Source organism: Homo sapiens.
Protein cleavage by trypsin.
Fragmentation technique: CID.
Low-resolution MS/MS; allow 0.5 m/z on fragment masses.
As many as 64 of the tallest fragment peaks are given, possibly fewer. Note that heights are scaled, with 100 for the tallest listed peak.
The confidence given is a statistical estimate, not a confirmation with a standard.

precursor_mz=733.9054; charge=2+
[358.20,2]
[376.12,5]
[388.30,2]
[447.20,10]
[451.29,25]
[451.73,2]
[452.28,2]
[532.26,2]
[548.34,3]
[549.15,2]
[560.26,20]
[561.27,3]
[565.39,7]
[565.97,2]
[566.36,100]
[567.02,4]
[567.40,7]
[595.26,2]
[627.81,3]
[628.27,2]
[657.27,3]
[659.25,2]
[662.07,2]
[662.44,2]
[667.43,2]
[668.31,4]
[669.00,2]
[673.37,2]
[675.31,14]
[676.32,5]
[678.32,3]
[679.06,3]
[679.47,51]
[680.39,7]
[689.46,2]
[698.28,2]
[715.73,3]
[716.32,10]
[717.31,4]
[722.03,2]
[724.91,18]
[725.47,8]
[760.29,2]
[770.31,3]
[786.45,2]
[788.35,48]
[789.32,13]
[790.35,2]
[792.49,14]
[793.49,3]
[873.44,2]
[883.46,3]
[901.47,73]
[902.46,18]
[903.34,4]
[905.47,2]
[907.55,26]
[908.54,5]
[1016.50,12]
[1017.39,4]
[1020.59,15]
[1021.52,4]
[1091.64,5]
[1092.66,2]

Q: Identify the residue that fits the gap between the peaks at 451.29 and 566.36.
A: The gap equals 115.07 and corresponds to aspartate (D), which has a residue mass of 115.03.

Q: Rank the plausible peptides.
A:
  DPYALDLIDK(+304.21), probability 99%

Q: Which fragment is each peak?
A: 451.29 (y1) | 566.36 (y2) | 679.47 (y3) | 792.49 (y4) | 907.55 (y5) | 1020.59 (y6) | 1091.64 (y7) | 376.12 (b3) | 447.20 (b4) | 560.26 (b5) | 675.31 (b6) | 788.35 (b7) | 901.47 (b8) | 1016.50 (b9) | 548.34 (y2-H2O) | 657.27 (b6-H2O) | 770.31 (b7-H2O) | 883.46 (b8-H2O) | 873.44 (a8) | 724.91 (prec-H2O++) | 561.27 (b5 M+1) | 676.32 (b6 M+1) | 680.39 (y3 M+1) | 789.32 (b7 M+1) | 793.49 (y4 M+1) | 902.46 (b8 M+1) | 908.54 (y5 M+1) | 1017.39 (b9 M+1) | 1021.52 (y6 M+1) | 1092.66 (y7 M+1)

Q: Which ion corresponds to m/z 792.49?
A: Identity of m/z 792.49: y4 - the last 4 residues (LIDK), charge 1+.

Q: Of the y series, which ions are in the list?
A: y1, y2, y3, y4, y5, y6 and y7.

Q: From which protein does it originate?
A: Cyclin-dependent kinase 9 (CDK9, P50750), residues 285 to 294.

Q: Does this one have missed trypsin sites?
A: No missed sites.